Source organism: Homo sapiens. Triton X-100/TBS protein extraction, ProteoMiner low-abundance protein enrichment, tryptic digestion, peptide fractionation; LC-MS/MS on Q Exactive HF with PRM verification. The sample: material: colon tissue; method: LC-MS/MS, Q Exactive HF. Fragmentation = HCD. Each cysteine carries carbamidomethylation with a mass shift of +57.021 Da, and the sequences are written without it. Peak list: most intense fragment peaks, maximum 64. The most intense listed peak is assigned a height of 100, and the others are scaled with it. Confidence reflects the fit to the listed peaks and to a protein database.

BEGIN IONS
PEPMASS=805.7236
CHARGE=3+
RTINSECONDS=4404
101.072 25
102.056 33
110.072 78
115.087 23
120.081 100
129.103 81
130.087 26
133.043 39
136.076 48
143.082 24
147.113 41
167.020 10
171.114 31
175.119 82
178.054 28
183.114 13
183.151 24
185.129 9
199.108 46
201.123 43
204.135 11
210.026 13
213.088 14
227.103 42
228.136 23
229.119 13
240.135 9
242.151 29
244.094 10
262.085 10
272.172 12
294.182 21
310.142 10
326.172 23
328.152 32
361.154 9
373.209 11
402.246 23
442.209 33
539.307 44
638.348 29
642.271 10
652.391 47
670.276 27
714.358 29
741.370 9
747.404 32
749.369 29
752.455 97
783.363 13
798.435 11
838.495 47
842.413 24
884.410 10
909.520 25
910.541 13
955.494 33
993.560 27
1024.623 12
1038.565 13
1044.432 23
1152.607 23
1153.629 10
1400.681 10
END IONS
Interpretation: KAEDMAELTCLN[Deamidated]EASVLHNLR, toss-up / KAEDMAELTCLNEASVLHNLR with an M+1 precursor, long shot
The 1 Da shift has two readings: isotope or deamidation.
From protein: Myosin-14 (MYH14, Q7Z406)
Residues: 106-126
Protein's organism: Homo sapiens
Neutral mass: 2414.149 Da
Fragment ions, taking the likeliest candidate: Imm-E at 102.056; Imm-H at 110.072; Imm-C(cam) at 133.043; y1 at 175.119; b2-17 at 183.114; y3 at 402.246; y4 at 539.307; y5 at 652.391; y7 at 838.495; y8 at 909.520; y9 at 1038.565